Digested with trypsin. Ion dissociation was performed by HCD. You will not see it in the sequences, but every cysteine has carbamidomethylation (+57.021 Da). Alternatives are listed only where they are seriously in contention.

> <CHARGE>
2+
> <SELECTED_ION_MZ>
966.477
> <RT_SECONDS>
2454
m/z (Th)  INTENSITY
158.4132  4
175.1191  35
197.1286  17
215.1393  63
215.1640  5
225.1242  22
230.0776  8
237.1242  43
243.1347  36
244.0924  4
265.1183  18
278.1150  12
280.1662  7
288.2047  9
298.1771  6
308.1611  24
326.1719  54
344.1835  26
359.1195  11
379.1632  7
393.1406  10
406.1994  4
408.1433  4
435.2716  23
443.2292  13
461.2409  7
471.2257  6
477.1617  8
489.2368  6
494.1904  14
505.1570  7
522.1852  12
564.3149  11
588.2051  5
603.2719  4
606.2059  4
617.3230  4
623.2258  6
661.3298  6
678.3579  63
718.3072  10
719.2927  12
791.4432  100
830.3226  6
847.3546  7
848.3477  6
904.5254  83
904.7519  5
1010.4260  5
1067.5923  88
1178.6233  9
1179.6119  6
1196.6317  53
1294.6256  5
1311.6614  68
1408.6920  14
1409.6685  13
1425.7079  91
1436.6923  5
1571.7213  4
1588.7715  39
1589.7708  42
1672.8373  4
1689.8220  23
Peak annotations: y1 175.1191; a2 215.1393; b2-H2O 225.1242; int. ND 230.0776; int. TY-CO 237.1242; b2 243.1347; int. NE 244.0924; int. TY 265.1183; int. YN 278.1150; y2 288.2047; b3-H2O 326.1719; b3 344.1835; int. NDE 359.1195; int. TYN 379.1632; int. YND 393.1406; int. EYI 406.1994; int. DEY 408.1433; y3 435.2716; b4-H2O 489.2368; int. TYND 494.1904; int. YNDE 522.1852; y4 564.3149; b5-H2O 603.2719; y5-NH3 661.3298; y5 678.3579; b6-H2O 718.3072; b6-NH3 719.2927; y6 791.4432; b7-H2O 847.3546; y7 904.5254; y8 1067.5923; y9-H2O 1178.6233; y9-NH3 1179.6119; y9 1196.6317; y10-NH3 1294.6256; y10 1311.6614; y11-NH3 1408.6920; y11 1425.7079; y12 1588.7715; y12 isotope 1589.7708; y13 1689.8220
Likeliest peptide: ELTYNDEYIINEFIR (secure, 99%)
Modifications: none
Molecular formula: C88H130N20O29
Calculated mass: 1930.9313 Da
Matched intensity: 87%
Bonds covered: 13 of 14
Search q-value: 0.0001
Residues whose order the peaks leave open: E1-L2